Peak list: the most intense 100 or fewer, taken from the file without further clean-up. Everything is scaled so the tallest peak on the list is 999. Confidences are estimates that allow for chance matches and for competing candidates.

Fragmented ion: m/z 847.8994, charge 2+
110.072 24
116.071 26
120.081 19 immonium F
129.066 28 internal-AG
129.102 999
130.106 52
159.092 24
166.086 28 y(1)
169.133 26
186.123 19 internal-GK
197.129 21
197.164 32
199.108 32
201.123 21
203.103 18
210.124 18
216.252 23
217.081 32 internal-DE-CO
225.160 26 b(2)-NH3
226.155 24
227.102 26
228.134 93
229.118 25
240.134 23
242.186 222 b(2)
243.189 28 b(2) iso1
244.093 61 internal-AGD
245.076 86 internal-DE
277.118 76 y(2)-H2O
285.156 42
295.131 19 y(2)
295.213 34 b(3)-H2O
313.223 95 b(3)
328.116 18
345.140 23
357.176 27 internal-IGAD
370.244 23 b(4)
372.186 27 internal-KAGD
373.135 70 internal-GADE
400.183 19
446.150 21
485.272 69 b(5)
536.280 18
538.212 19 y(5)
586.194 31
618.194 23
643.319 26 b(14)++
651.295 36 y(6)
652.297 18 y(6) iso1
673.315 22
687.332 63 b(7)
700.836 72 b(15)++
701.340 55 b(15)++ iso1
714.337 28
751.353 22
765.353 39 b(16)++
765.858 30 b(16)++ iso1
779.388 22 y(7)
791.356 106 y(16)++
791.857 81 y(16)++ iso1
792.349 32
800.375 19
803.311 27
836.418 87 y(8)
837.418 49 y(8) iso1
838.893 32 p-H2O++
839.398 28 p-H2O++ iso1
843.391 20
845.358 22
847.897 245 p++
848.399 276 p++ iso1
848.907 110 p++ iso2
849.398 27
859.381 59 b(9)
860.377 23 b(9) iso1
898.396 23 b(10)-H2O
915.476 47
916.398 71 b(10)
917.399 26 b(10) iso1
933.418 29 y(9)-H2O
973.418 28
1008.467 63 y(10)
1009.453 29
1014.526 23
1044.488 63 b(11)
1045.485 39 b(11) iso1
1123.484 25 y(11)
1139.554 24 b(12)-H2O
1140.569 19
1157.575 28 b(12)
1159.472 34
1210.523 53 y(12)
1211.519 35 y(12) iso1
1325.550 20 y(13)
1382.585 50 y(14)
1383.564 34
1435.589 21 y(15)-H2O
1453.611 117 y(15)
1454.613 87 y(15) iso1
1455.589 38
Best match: LKAGDSDGDGKIGADEF - 0.99
Calculated monoisotopic mass: 1693.7795 Da
Precursor mass error: +2.8 ppm
Measured neutral mass: 1693.784 Da
Order taken from the database: G8-D9, G13-A14

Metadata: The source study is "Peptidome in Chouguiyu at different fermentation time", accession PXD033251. The sample material stems from Siniperca chuatsi. The study profiles the peptidome of Chouguiyu, a traditional fermented mandarin fish, after 0, 4 and 8 days of fermentation, with three samples per time point. It aims to identify ACE inhibitory peptides, their precursor proteins, and the microbes whose proteases may form them. Fish homogenised in 0.01 M HCl, ethanol precipitation of protein, desalting, lyophilisation, Oasis HLB and MCX cleanup; Easy-nLC 1200 C18 90 min gradient, Q Exactive HF-X positive mode, m/z 350-1500, data-dependent top-20 MS/MS. Experimental condition: material: fermented fish (Chouguiyu); treatment: spontaneous fermentation; time: 8 days fermentation; extract: peptide extract (0.01 M HCl, ethanol deproteinised). Protease digestion: not performed. Spectra were acquired by HCD fragmentation.